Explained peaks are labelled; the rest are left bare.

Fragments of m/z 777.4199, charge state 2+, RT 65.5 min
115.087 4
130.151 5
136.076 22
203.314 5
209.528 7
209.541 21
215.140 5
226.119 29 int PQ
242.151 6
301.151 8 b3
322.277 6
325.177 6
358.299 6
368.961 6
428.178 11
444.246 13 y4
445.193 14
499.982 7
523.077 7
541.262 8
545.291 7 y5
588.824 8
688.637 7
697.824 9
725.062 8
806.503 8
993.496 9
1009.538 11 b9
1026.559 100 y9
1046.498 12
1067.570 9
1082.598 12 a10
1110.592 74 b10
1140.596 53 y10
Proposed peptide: VSNLNPERVTPQSL [high]
Formula: C66H112N20O23; Theoretical neutral mass: 1552.8209 Da; Matched intensity: 59%; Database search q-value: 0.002; Protein's organism: Homo sapiens; Precursor neutral mass: 1552.825 Da

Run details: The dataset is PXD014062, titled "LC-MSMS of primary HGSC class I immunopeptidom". Sample species: Homo sapiens. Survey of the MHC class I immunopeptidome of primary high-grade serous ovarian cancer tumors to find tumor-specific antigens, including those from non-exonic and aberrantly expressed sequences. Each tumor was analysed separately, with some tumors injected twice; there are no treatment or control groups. The sample: material: ovarian tumor tissue; clinical group: high-grade serous ovarian carcinoma; extract: MHC class I immunoprecipitated peptides (W6/32). No protease step here; the peptides were measured undigested. Acquired on Q Exactive HF.